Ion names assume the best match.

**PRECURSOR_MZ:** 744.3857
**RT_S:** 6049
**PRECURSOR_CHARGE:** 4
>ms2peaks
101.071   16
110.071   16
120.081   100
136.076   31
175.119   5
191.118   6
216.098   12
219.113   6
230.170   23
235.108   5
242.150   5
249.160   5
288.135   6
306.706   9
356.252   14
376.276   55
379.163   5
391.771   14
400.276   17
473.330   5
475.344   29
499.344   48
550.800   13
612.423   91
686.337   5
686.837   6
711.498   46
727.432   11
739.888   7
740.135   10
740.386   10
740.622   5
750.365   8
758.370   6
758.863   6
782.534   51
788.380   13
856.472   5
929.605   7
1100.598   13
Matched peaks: -
Peptide candidates: not identified

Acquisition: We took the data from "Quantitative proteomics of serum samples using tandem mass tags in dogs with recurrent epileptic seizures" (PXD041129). This one is from Canis lupus. Sample conditions: material: serum. The protein sample was treated with trypsin for digestion. The peptides were measured on Q Exactive.